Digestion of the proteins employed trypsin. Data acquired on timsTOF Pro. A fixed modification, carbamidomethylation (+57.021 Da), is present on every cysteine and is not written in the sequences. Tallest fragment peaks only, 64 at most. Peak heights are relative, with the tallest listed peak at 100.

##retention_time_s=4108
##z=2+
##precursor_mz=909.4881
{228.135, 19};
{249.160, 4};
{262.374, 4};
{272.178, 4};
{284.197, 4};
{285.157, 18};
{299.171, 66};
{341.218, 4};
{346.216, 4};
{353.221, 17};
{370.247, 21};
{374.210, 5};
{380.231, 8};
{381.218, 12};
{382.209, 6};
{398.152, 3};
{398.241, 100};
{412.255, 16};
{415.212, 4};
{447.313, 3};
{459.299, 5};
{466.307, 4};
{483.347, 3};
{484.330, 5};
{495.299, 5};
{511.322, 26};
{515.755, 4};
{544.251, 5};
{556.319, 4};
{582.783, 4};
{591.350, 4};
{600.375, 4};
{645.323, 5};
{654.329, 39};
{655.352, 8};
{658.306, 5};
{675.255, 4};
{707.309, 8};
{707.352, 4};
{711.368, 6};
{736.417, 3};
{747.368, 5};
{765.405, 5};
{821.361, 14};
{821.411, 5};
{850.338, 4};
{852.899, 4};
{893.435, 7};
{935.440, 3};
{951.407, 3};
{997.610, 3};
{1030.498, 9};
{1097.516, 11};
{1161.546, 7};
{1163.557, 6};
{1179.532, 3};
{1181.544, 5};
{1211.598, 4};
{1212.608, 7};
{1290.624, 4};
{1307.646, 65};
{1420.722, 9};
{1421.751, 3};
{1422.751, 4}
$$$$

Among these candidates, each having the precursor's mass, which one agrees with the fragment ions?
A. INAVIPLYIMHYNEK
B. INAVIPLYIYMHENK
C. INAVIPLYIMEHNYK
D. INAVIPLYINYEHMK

Choice D, INAVIPLYINYEHMK. Matched b and y ions per candidate: 10 for A, 11 for B, 10 for C and 13 for D.

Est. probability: 0.99
Fragment assignments: {"b2+": 228.135, "int. AVI": 284.197, "int. NAV": 285.157, "b3+": 299.171, "a4+": 370.247, "int. PLY": 374.210, "b4-H2O+": 380.231, "b4-NH3+": 381.218, "int. EHM": 398.152, "b4+": 398.241, "y3+": 415.212, "b5+": 511.322, "y4+": 544.251, "b6-NH3+": 591.350, "y10-H2O++": 645.323, "y10++": 654.329, "y5+": 707.309, "y6+": 821.361, "b9+": 997.610, "y8+": 1097.516, "y10-NH3+": 1290.624, "y10+": 1307.646, "y11+": 1420.722}